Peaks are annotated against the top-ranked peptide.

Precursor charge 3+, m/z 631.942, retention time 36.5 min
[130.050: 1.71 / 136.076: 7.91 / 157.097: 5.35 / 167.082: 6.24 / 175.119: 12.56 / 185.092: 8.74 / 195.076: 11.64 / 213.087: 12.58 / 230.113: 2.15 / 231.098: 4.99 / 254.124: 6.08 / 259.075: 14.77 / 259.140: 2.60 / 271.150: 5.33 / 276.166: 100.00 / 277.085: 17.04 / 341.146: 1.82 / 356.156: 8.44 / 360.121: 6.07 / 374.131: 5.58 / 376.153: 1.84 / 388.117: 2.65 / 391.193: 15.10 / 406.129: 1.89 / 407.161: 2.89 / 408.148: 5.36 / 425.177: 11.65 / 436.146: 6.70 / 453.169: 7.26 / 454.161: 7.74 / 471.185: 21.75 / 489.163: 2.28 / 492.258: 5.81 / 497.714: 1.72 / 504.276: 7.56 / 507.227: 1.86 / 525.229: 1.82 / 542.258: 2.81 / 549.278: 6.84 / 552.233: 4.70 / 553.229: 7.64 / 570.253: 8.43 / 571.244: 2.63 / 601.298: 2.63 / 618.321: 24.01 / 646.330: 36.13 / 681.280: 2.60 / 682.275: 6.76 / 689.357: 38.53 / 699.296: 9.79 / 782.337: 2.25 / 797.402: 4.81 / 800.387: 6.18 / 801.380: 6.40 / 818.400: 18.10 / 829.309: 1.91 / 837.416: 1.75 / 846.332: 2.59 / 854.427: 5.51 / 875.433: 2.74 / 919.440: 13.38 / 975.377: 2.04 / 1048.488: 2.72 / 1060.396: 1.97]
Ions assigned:
175.119  y1 +R
276.166  y2 +T
391.193  y3 +D
504.276  y4 +L
618.321  y5 +N
689.357  y6 +A
818.400  y7 +E
919.440  y8 +T
1048.488  y9 +E
185.092  b2 +PS
356.156  b4 +GN
471.185  b5 +D
570.253  b6 +V
699.296  b7 +E
846.332  b8 +M[Oxidation]
975.377  b9 +E
259.140  y2-NH3
601.298  y5-NH3
800.387  y7-H2O
801.380  y7-NH3
167.082  b2-H2O
453.169  b5-H2O
454.161  b5-NH3
553.229  b6-NH3
681.280  b7-H2O
682.275  b7-NH3
829.309  b8-NH3
157.097  a2
542.258  a6
213.087  int. ET-H2O
231.098  int. ET
259.075  int. EM[Oxidation]-H2O
277.085  int. EM[Oxidation]
374.131  int. SGND
376.153  int. VEM[Oxidation]
388.117  int. EM[Oxidation]E-H2O
406.129  int. EM[Oxidation]E
Sequence: PSGNDVEM[Oxidation]ETEANLDTR
Conf.: confident, 99%
Modified residues: oxidation on M8 | Molecular formula: C74H120N22O34S | Bond coverage: 14 of 16 | From protein: Telomeric repeat-binding factor 1 (TERF1, P54274) | Location: 278-294 | Protein's organism: Homo sapiens

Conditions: This sample is of Homo sapiens origin. The peptides come from proteins digested with trypsin. Fragmentation type: HCD.